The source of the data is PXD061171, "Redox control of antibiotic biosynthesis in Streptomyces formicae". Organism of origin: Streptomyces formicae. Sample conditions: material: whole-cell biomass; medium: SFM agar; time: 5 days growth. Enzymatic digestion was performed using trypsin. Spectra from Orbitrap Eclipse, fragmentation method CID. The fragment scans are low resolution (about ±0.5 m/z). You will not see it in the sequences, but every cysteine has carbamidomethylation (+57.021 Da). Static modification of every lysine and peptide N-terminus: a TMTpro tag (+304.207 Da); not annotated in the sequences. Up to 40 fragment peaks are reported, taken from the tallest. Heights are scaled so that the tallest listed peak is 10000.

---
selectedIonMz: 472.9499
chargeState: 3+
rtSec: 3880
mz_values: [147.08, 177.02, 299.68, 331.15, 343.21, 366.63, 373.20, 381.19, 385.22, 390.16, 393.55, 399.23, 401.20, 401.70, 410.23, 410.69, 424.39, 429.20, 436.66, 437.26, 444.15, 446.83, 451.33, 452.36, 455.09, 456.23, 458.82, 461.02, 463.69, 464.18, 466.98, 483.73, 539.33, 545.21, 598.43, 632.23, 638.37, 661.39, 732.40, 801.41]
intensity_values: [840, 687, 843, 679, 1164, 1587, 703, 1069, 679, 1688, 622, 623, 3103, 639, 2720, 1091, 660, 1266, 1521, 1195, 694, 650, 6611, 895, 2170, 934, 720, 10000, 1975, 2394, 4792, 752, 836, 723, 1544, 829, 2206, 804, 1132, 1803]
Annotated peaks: 451.33 (y1) | 466.98 (p-H2O³⁺) | 401.20 (b6-H2O²⁺) | 410.23 (b6²⁺) | 464.18 (y6²⁺) | 801.41 (b6-H2O) | 366.63 (b5²⁺) | 598.43 (y2) | 343.21 (y3²⁺) | 732.40 (b5) | 452.36 (y1 iso1) | 299.68 (y2²⁺) | 661.39 (b4) | 483.73 (b7²⁺) | 331.15 (b4²⁺)
Likeliest peptide: ADVAASFK
Assignment confidence: 0.99
PTMs: only the fixed ones | Elemental formula: C52[13C]14H107N11[15N]4O18 | Matched intensity: 47% | Backbone bonds with an ion: 5 of 7 | Source protein: Xylose isomerase-like TIM barrel domain-containing protein (KY5_2900, A0A291Q8N4) | Location: 50-57 | Neutral mass: 1415.828 Da | Order taken from the database: A1-D2, V3-A4